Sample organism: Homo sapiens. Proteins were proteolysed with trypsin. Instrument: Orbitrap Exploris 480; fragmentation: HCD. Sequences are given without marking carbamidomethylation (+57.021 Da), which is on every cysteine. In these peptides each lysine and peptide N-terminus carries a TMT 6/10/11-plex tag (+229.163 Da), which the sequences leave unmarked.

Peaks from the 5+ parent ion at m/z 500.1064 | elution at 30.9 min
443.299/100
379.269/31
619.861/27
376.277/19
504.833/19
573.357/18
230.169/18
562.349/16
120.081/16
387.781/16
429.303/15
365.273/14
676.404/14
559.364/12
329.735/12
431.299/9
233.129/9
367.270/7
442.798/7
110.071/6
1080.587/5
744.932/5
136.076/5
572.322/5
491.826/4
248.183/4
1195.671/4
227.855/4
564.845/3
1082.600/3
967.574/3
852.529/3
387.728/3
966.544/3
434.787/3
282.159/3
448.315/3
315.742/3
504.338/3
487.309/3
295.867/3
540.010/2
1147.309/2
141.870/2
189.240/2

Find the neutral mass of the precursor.
A neutral mass of 2495.496 Da follows from (m/z − 1.00728) × 5.

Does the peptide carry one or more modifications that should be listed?
The answer is no.

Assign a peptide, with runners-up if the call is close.
AKVQPYLDDFQKK [confident, 99%]

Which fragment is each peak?
443.30 b(4)++, 379.27 b(3)++, 619.86 y(6)++, 376.28 y(1), 504.83 y(4)++, 573.36 b(6)++, 230.17 intact tag, 562.35 y(5)++, 120.08 imm. F, 676.40 y(7)++, 329.74 b(2)++, 431.30 y(3)++, 367.27 y(2)++, 744.93 b(9)++, 136.08 imm. Y, 491.83 b(5)++, 564.85 b(6)-NH3++, 434.79 b(4)-NH3++

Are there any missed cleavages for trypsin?
2, located after K2 and K12.

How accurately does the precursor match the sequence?
+1.3 ppm, based on a calculated m/z of 500.1057.

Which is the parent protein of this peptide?
Apolipoprotein A-I (APOA1, P02647), residues 119 to 131.